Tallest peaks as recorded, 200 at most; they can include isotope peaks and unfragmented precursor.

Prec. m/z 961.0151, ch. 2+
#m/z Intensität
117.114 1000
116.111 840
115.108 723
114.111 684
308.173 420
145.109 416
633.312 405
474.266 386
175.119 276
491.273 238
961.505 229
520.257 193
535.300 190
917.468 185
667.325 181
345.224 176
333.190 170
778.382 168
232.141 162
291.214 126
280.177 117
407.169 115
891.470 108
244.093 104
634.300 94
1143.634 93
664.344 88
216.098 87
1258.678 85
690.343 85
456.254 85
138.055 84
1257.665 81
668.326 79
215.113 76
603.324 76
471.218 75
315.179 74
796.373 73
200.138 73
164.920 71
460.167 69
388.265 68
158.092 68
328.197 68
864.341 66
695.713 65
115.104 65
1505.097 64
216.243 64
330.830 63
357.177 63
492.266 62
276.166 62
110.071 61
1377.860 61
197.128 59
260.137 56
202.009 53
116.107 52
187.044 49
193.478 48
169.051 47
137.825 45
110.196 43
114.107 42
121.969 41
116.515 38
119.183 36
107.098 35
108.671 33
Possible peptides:
- [+144.1021]-YINENLIINTDELGR (0.99)
Modifications: an iTRAQ 4-plex tag on the N-terminus
Calculated mass: 1920.0074 Da
Error: +4.3 ppm
Explained intensity: 66%
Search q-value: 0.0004
Source protein: T-complex protein 1 subunit alpha (Tcp1, P11983)
Protein positions: 131-145
Species: Mus musculus
Measured neutral mass: 1920.016 Da
Stretches of unproven order: I2-N3, I8-N9, T10-D11
Ion assignments: 114.107 (reporter); 114.111 (reporter); 115.104 (reporter); 115.108 (reporter); 116.107 (reporter); 116.111 (reporter); 117.114 (reporter); 145.109 (tag ion); 158.092 (y1-NH3); 175.119 (y1); 215.113 (y2-NH3); 216.098 (internal-NT); 232.141 (y2); 244.093 (internal-NE); 280.177 (a1); 308.173 (b1); 328.197 (y3-NH3); 345.224 (y3); 357.177 (internal-INE); 456.254 (y4-H2O); 460.167 (internal-NTDE); 471.218 (internal-INEN); 474.266 (y4); 535.300 (b3); 664.344 (b4); 690.343 (y6); 778.382 (b5); 891.470 (b6); 917.468 (y8); 1143.634 (y10)

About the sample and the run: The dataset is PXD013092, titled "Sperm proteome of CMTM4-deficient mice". Material from Mus musculus was analysed. Recorded for this sample: material: sperm; itraq mix: Cmtm4 knockout and wild type. The sample was digested using trypsin. What were the spectra measured on? Q Exactive.